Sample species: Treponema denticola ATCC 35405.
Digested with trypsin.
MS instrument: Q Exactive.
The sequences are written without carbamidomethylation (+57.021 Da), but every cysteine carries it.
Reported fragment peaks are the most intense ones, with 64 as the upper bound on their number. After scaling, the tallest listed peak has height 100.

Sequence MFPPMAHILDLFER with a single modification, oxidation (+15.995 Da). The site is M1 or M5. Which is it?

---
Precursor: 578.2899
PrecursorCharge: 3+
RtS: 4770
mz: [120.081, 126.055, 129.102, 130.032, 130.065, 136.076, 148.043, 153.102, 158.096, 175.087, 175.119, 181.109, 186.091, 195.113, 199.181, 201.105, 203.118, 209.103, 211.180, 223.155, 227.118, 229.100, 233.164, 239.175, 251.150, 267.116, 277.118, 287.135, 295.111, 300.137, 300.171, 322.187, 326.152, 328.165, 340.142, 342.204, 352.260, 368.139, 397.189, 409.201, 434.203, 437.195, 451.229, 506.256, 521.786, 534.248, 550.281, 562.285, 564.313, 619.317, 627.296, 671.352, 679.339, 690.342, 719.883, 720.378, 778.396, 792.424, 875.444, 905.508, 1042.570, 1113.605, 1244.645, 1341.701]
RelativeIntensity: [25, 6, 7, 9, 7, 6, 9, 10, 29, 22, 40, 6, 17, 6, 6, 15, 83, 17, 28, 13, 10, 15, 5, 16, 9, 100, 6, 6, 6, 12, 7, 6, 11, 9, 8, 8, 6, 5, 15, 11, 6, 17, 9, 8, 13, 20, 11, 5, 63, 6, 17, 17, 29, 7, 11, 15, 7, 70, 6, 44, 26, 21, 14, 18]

The signal assigned to y(11) 2+ at 671.352, y(10) at 1244.645 and y(11) at 1341.701 is compatible with M1 and not with M5. The residue carrying it is M1: M(ox)FPPMAHILDLFER.

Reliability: high
Identified fragments: 267.116 = a(2), 792.424 = y(6), 564.313 = y(4), 905.508 = y(7), 175.119 = y(1), 679.339 = y(5), 1042.570 = y(8), 120.081 = F immonium, 1113.605 = y(9), 534.248 = PPMAH internal, 1341.701 = y(11), 437.195 = PMAH internal, 627.296 = b(6)-CH4SO, 671.352 = y(11) 2+, 209.103 = AH internal, 229.100 = PM internal, 720.378 = y(12) 2+ iso1, 397.189 = PPMA internal, 201.105 = PM-CO internal, 1244.645 = y(10), 223.155 = HI-CO internal, 521.786 = y(8) 2+, 300.137 = PMA internal, 326.152 = PPM internal, 719.883 = y(12) 2+, 550.281 = PMAHI internal, 451.229 = y(3), 328.165 = b(3)-CH4SO, 251.150 = HI internal, 342.204 = ILD internal, 340.142 = MAH internal, 295.111 = b(2), 181.109 = AH-CO internal, 322.187 = AHI internal, 434.203 = y(3)-NH3, 287.135 = y(2)-NH3, 277.118 = FE internal, 195.113 = PP internal